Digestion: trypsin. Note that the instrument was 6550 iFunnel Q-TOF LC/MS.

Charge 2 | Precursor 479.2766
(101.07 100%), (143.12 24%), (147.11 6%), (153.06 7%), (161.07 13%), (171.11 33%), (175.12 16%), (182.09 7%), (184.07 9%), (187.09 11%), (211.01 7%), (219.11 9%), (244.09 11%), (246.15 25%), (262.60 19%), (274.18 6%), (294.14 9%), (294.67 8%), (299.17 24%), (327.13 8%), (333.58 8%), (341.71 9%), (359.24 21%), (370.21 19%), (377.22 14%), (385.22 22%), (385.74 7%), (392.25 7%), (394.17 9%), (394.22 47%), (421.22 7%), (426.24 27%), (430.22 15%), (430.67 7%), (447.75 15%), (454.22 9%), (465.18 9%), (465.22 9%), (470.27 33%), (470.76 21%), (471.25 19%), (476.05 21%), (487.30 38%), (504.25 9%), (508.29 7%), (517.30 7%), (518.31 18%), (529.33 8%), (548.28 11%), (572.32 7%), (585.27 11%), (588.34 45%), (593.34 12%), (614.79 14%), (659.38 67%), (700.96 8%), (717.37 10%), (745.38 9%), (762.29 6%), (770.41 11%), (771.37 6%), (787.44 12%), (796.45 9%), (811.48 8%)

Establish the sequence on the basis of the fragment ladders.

For precursor m/z 479.2766 and charge 2+: neutral mass 956.539 Da.

y ladder from the C-terminus, baseline water + proton = 19.018:
y1 175.12: +156.10 = R
y2 246.15: +71.03 = A
y3 359.24: +113.09 = L/I
y4 487.30: +128.06 = Q
y5 588.34: +101.04 = T
y6 659.38: +71.04 = A
y7 787.44: +128.06 = Q
What is left from the last y ion to MH+: 170.11 = a gap that could be A + V, or G + L/I

Reading from the N-terminal end, the b series starts at a proton (1.007):
b2 171.11: +170.10 = a gap that could be A + V, or G + L/I
b3 299.17: +128.06 = Q
b4 370.21: +71.04 = A
b5 471.25: +101.04 = T

So far the sequence reads <170.10>QATQLAR, with masses in place of the unread parts. L stands for leucine or isoleucine, which have the same mass.

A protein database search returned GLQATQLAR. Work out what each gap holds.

GL weighs 170.106, for the gap of 170.10.
The whole peptide comes to 956.540 Da, against 956.539 measured.

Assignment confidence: secure, 99%
Ion assignments: 101.07 imm Q | 659.38 y_6 | 394.22 y_7++ | 588.34 y_5 | 487.30 y_4 | 470.27 precursor-H2O++ | 171.11 b_2 | 246.15 y_2 | 143.12 a_2 | 299.17 b_3 | 385.22 y_7-H2O++ | 470.76 precursor-NH3++ | 359.24 y_3 | 370.21 b_4 | 471.25 b_5 | 175.12 y_1 | 787.44 y_7 | 770.41 y_7-NH3 | 454.22 b_5-NH3 | 294.67 y_5++